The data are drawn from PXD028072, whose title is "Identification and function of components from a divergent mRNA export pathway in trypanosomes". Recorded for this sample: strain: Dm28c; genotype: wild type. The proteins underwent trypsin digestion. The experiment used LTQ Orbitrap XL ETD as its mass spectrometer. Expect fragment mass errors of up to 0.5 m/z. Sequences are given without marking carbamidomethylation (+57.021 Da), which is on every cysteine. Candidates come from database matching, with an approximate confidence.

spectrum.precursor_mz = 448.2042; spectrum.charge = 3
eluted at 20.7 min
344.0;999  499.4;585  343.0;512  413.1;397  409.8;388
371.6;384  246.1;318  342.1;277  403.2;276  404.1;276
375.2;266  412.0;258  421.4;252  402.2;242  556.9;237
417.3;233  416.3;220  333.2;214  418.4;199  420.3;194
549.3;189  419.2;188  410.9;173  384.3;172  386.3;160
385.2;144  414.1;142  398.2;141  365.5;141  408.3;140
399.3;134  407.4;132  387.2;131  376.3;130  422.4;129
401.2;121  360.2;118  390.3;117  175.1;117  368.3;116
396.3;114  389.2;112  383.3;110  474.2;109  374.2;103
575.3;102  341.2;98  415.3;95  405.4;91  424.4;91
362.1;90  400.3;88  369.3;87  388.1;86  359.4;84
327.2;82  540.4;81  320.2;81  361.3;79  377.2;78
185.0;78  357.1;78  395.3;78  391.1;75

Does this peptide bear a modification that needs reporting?
Modifications to report: none.

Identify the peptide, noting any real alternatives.
DDDHRETVEAR
ID confidence: secure, 99%

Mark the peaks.
175.1: y(1) | 246.1: y(2) | 375.2: y(3) | 474.2: y(4) | 575.3: y(5) | 499.4: y(8)²⁺ | 556.9: y(9)²⁺ | 371.6: y(9)³⁺ | 320.2: b(5)²⁺ | 549.3: b(9)²⁺ | 357.1: y(3)-H2O

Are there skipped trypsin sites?
No cut occurred after R5, so the count is 1.

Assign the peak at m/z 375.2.
The ion y(3) accounts for m/z 375.2: the last 3 residues (EAR), charge 1+.

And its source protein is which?
Adenylate kinase (TCDM_04158, V5BH98), residues 205 to 215.

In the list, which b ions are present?
b5 and b9.